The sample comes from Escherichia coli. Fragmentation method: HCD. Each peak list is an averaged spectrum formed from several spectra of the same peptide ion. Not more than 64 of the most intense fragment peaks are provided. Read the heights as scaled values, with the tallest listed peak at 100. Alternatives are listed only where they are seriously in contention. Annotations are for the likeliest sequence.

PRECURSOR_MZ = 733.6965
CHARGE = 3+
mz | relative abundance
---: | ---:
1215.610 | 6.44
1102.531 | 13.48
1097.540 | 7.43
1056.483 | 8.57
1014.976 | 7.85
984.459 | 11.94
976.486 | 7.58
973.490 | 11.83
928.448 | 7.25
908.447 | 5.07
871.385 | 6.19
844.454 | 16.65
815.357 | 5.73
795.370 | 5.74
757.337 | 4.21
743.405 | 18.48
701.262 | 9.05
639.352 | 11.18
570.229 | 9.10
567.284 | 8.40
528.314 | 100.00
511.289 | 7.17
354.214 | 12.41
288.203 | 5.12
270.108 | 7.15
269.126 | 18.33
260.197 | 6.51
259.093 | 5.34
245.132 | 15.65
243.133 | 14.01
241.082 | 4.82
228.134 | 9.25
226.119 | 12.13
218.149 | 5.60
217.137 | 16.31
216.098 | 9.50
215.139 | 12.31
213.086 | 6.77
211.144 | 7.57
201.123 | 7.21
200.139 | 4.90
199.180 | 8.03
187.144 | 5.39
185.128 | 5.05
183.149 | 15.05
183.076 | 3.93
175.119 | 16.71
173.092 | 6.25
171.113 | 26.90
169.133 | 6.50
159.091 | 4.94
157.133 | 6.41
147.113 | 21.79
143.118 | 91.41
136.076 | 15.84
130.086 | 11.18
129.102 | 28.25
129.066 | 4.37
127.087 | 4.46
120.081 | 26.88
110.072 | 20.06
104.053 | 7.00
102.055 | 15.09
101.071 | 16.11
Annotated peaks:
m/z 147.11: y1
m/z 260.20: y2
m/z 528.31: y5
m/z 743.41: y7
m/z 844.45: y8
m/z 973.49: y9
m/z 1102.53: y10
m/z 1215.61: y11
m/z 1014.98: y18++
m/z 171.11: b2
m/z 228.13: b3
m/z 871.39: b8
m/z 984.46: b9
m/z 1097.54: b10
m/z 129.10: y1-H2O
m/z 130.09: y1-NH3
m/z 511.29: y5-NH3
m/z 639.35: y6-NH3
m/z 143.12: a2
m/z 200.14: a3
m/z 213.09: int. PD
m/z 215.14: int. IE-CO
m/z 216.10: int. SQ
m/z 217.14: int. ML-CO
m/z 226.12: int. QP
m/z 241.08: int. EE-H2O
m/z 243.13: int. IE
m/z 245.13: int. ML
m/z 259.09: int. EE
m/z 269.13: int. PGN
m/z 270.11: int. GPD
m/z 757.34: int. PDYHML
m/z 101.07: imm(Q)
m/z 102.06: imm(E)
m/z 104.05: imm(M)
m/z 110.07: imm(H)
m/z 136.08: imm(Y)
First choice: GIGPDYHMLIEETSQPGNIK, 99%
Modified residues: none
Molecular formula: C96H151N25O32S
Bond coverage: 11 of 19
From protein: Glycerophosphodiester phosphodiesterase, periplasmic (glpQ, P09394)
Organism: Escherichia coli
Order taken from the database: G1-I2, P4-M8, S14-Q15, P16-N18